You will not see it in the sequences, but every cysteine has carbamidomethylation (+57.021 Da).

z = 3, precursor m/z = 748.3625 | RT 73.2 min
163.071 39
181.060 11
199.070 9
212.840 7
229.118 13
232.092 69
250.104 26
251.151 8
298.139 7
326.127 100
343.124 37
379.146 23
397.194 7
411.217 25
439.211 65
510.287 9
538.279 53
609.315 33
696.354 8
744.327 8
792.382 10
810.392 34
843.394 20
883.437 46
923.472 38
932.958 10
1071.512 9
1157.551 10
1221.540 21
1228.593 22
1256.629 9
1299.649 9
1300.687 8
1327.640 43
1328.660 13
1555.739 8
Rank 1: MGHLVASNIVDASRDAGAVESGS - 0.99
Precursor error: +0.4 ppm | Backbone bonds with an ion: 12 of 22 | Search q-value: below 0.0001 | Neutral mass: 2242.066 Da | Residues the ladder does not order: M1-H3, D11-A18, G22-S23
Labelled peaks: 163.071: y2, 229.118: int VE, 232.092: y3-H2O, 250.104: y3, 251.151: int HL, 298.139: a3, 326.127: b3, 379.146: y4, 411.217: a4, 439.211: b4, 510.287: a5, 538.279: b5, 609.315: b6, 696.354: b7, 792.382: b8-H2O, 810.392: b8, 883.437: b18++, 923.472: b9, 932.958: b19++, 1221.540: y13

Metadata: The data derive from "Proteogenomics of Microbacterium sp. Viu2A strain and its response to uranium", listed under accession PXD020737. The sample under study is from Microbacterium sp. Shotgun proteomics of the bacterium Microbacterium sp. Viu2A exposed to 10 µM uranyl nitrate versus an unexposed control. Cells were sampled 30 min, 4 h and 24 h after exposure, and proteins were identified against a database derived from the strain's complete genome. Experimental condition: strain: Viu2A. Digestion of the proteins employed trypsin. Instrument of acquisition: Q Exactive HF.